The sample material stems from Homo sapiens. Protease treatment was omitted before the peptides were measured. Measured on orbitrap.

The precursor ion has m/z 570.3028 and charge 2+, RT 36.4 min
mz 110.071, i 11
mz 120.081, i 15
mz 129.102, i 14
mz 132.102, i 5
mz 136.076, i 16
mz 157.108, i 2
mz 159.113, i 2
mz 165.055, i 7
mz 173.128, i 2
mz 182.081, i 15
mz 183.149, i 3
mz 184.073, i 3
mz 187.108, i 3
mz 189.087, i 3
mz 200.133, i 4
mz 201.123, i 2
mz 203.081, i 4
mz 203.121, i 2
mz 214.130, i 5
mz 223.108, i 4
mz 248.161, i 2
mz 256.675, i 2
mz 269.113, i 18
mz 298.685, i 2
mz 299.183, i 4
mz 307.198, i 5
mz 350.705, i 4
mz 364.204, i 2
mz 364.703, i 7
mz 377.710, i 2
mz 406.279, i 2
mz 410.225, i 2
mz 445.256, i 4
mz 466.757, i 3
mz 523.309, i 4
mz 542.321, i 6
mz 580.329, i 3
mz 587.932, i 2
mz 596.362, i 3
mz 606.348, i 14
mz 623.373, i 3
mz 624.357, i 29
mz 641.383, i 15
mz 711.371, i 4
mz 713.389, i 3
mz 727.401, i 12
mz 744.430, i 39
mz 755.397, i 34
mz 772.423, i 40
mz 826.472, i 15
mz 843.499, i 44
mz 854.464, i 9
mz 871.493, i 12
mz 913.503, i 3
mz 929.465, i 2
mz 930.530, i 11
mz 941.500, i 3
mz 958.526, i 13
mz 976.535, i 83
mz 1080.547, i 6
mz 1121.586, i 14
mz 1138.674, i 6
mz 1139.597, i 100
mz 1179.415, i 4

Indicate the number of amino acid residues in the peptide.
Number of residues: 9.

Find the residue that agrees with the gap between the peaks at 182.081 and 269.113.
The observed gap, 87.032, agrees with the residue mass of serine (S), 87.032.

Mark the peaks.
182.081 y1 +Y, 269.113 y2 +S, 641.383 b5, 772.423 b6 +M, 871.493 b7 +V, 958.526 b8 +S, 410.225 b3-NH3, 523.309 b4-NH3, 623.373 b5-H2O, 624.357 b5-NH3, 755.397 b6-NH3, 377.710 b6-H2O²⁺, 854.464 b7-NH3, 941.500 b8-NH3, 744.430 a6, 843.499 a7, 930.530 a8, 1139.597 precursor, 136.076 immonium Y

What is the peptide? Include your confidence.
RRNITMVSY
Match probability: 0.99

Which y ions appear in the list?
y1 and y2.